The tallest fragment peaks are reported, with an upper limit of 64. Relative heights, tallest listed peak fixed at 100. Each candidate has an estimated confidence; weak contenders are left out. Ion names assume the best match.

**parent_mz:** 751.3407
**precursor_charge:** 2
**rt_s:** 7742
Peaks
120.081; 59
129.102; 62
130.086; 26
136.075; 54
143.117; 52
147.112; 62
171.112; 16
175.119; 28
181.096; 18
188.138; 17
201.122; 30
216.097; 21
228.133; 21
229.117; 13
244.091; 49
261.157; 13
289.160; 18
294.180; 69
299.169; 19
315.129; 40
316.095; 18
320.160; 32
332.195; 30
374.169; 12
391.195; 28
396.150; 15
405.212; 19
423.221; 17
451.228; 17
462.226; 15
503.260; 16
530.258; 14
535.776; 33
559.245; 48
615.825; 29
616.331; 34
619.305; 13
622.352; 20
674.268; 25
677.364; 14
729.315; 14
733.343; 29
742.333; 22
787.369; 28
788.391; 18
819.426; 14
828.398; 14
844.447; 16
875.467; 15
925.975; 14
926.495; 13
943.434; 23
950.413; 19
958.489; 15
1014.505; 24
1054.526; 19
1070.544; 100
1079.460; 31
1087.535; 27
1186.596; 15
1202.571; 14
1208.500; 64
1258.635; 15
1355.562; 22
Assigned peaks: y1 +K = 147.112, y2 +F = 294.180, y3 +E = 423.221, y6 +LYE = 828.398, y7 +D = 943.434, b5 = 559.245, b6 +D = 674.268, b8 +LY = 950.413, b9 +E = 1079.460, b10 +E = 1208.500, b11 +F = 1355.562, y1-18 = 129.102, y1-17 = 130.086, y3-18 = 405.212, p-18^2+ = 742.333, imm(F) = 120.081, imm(Y) = 136.075
Proposed sequence: TREGN(+0.98)DLYEEFK
Match confidence: 98%
Mods: deamidation on N5
Elemental formula: C65H96N16O25
Matched intensity: 37%
Precursor neutral mass: 1500.667 Da
Order not shown by the fragments: T1-N5, L7-Y8

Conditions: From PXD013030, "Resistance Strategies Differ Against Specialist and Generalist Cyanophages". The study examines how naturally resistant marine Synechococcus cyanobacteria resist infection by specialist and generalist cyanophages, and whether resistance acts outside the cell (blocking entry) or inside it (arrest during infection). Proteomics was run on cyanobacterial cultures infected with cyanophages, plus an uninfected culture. Experimental condition: organism: Synechococcus; treatment: cyanophage infection. The proteins were cleaved with trypsin. Instrument: Q Exactive, HCD.